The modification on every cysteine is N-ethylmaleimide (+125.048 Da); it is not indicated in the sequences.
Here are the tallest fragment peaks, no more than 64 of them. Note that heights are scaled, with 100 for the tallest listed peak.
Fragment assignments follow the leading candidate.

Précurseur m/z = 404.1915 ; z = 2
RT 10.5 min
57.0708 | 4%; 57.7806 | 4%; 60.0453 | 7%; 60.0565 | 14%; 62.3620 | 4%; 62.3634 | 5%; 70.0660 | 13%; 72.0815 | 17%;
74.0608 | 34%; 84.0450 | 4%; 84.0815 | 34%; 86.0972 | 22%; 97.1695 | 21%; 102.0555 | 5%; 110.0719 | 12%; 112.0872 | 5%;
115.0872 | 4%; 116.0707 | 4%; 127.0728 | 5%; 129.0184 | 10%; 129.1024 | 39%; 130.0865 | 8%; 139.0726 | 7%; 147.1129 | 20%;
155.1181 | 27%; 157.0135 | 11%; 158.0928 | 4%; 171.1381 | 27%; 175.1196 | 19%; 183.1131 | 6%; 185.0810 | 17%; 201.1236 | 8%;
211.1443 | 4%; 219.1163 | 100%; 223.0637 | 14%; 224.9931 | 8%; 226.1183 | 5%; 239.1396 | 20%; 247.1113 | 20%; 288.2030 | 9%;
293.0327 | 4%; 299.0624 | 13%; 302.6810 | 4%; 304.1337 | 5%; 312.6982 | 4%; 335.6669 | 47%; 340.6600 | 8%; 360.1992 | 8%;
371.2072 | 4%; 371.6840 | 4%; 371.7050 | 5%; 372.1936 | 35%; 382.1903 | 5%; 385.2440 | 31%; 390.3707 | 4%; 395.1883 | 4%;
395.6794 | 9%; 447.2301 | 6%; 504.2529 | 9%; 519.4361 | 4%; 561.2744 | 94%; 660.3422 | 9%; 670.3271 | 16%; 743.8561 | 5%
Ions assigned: 60.0453 -> immonium S, 72.0815 -> immonium V, 112.0872 -> immonium R-NH3, 158.0928 -> y1-NH3, 175.1196 -> y1, 183.1131 -> b2-CH4SO, 219.1163 -> a2, 247.1113 -> b2, 304.1337 -> b3, 360.1992 -> y3, 372.1936 -> prec-CH4SO^2+, 395.1883 -> prec-H2O^2+, 395.6794 -> prec-NH3^2+, 447.2301 -> y4, 504.2529 -> y5, 561.2744 -> y6, 660.3422 -> y7
Top hit: M(+15.99)VGGSANR
Estimated confidence: confident, 99%
Modifications: oxidation on M1; Error: -2.5 ppm; Matched intensity: 38%; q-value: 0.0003; Protein: LD15904p (pzg, Q9VP57); Residues the ladder does not order: A6-N7

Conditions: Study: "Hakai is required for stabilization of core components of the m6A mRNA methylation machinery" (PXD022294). The sample was obtained from Drosophila melanogaster. The sample: strain: S2R+; material: cells; genotype: control knockdown (lacZ dsRNA). Proteins were proteolysed with trypsin. Mass spectrometer Q Exactive Plus, fragmentation HCD.